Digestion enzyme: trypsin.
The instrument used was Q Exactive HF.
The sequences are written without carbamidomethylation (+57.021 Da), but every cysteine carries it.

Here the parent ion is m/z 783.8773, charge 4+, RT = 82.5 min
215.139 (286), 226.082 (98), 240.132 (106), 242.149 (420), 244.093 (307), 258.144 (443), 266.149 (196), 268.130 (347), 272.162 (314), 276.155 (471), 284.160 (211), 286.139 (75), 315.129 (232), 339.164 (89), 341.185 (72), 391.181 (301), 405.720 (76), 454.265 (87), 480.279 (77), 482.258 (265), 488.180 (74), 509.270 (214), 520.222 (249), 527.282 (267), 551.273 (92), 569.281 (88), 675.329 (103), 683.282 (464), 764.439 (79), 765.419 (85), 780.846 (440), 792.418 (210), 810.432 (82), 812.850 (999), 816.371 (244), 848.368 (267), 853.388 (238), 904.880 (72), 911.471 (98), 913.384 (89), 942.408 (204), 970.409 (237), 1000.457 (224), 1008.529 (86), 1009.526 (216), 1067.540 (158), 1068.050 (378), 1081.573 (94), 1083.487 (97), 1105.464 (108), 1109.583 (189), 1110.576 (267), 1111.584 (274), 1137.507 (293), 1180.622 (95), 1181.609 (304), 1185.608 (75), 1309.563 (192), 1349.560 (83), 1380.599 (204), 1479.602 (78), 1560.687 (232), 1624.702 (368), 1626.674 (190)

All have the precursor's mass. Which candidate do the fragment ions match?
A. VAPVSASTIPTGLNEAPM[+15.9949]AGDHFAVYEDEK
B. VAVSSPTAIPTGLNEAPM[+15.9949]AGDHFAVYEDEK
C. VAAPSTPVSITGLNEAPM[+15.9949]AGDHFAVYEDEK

Choice C, VAAPSTPVSITGLNEAPM[+15.9949]AGDHFAVYEDEK. Totals of matched b and y ions: 14 for A, 13 for B and 16 for C.

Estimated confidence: 0.99
Fragment ions: 276.155 [y(2) +EK]; 391.181 [y(3) +D]; 520.222 [y(4) +E]; 683.282 [y(5) +Y]; 853.388 [y(7) +AV]; 1000.457 [y(8) +F]; 1137.507 [y(9) +H]; 1309.563 [y(11) +GD]; 1380.599 [y(12) +A]; 1624.702 [y(14) +PM[+15.9949]]; 812.850 [y(14)²⁺]; 848.368 [y(15)²⁺ +A]; 242.149 [b(3) +VAA]; 527.282 [b(6) +PST]; 810.432 [b(9) +PVS]; 1081.573 [b(12) +ITG]; 258.144 [y(2)-H2O]; 1560.687 [y(14)-CH4SO]; 780.846 [y(14)-CH4SO²⁺]; 816.371 [y(15)-CH4SO²⁺]; 509.270 [b(6)-H2O]; 792.418 [b(9)-H2O]; 215.139 [IT internal]; 226.082 [NE-H2O internal]; 240.132 [AAP internal]; 244.093 [NE internal]; 266.149 [PVS-H2O internal]; 268.130 [PST-H2O internal]; 284.160 [PVS internal]; 286.139 [PST internal]; 315.129 [NEA internal]; 482.258 [PSTPV internal]; 488.180 [PM[+15.9949]AGD internal]